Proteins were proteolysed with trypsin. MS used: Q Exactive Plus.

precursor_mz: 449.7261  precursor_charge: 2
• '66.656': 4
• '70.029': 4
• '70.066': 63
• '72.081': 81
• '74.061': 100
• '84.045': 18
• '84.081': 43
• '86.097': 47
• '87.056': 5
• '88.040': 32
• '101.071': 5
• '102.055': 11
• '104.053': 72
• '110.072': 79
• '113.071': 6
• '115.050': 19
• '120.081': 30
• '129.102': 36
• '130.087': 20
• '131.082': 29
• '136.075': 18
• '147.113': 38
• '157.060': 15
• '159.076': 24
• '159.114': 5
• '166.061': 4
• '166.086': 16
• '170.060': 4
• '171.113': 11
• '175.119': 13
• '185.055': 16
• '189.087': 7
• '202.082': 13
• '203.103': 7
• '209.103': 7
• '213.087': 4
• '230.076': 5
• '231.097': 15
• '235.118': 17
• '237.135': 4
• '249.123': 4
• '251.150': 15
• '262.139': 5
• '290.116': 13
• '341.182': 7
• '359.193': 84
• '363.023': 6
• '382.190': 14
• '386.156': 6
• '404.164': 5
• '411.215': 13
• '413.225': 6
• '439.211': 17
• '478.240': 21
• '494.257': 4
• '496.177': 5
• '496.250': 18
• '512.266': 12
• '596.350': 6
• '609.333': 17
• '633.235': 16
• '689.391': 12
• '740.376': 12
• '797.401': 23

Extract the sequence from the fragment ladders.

In neutral form, the 2+ precursor at m/z 449.7261 has a mass of 897.438 Da.

y series (read from the C-terminus; start 19.018, water plus a proton):
y1 147.113: +128.095 = K
y2 262.139: +115.026 = D
y3 359.193: +97.054 = P
y4 496.250: +137.057 = H
y5 609.333: +113.083 = L/I
y6 740.376: +131.043 = M
y7 797.401: +57.025 = G
MH+ minus the last y ion: 101.04 = T

Stepping through the b ions from the N-terminus, beginning from a proton (1.007):
b2 159.076: +158.069 = possibly A + S, or G + T (order not shown)
b3 290.116: +131.040 = M

This spectrum was matched to TGMLHPDK, which has a computed mass of 897.438 Da. Telling L from I takes more than these masses.

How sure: 0.99
What each peak is: 70.066 -> Imm-P | 74.061 -> a1 | 84.081 -> Imm-K-NH3 | 86.097 -> Imm-L/I | 88.040 -> Imm-D | 104.053 -> Imm-M | 110.072 -> Imm-H | 129.102 -> y1-H2O | 130.087 -> y1-NH3 | 131.082 -> a2 | 147.113 -> y1 | 159.076 -> b2 | 213.087 -> internal PD | 235.118 -> internal HP | 251.150 -> internal LH | 262.139 -> y2 | 290.116 -> b3 | 341.182 -> y3-H2O | 359.193 -> y3 | 382.190 -> internal MLH | 439.211 -> internal GMLH | 478.240 -> y4-H2O | 496.250 -> y4 | 609.333 -> y5 | 740.376 -> y6 | 797.401 -> y7